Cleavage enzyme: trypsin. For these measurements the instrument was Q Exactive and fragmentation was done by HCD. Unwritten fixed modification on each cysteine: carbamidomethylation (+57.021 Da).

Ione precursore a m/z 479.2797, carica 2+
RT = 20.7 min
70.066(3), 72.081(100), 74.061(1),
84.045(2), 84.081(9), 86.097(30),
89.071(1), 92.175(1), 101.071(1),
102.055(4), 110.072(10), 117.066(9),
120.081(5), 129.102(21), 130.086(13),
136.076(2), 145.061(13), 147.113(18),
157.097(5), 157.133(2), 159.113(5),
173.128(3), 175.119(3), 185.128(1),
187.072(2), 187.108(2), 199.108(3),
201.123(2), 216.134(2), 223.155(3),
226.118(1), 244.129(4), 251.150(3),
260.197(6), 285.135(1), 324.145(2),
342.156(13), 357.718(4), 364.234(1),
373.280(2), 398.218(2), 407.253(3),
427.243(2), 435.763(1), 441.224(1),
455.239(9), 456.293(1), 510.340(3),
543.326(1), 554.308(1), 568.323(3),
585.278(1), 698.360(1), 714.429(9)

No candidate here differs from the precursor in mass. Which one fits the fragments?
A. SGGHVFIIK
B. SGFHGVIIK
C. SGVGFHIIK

SGVGFHIIK, listed as C. Tally of matched b and y ions: 8 for A, 8 for B and 12 for C.

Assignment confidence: 0.99
Ions assigned: 72.081 -> imm V, 84.081 -> imm K-17, 86.097 -> imm L/I, 110.072 -> imm H, 117.066 -> a2, 120.081 -> imm F, 129.102 -> y1-18, 130.086 -> y1-17, 145.061 -> b2, 147.113 -> y1, 157.097 -> internal GV, 216.134 -> a3, 223.155 -> internal HI-28, 226.118 -> b3-18, 244.129 -> b3, 251.150 -> internal HI, 260.197 -> y2, 285.135 -> internal FH, 342.156 -> internal GFH, 357.718 -> y6(2+), 364.234 -> internal HII, 373.280 -> y3, 398.218 -> internal FHI, 407.253 -> y7(2+), 435.763 -> y8(2+), 441.224 -> internal VGFH, 455.239 -> internal GFHI, 510.340 -> y4, 585.278 -> b6, 698.360 -> b7, 714.429 -> y6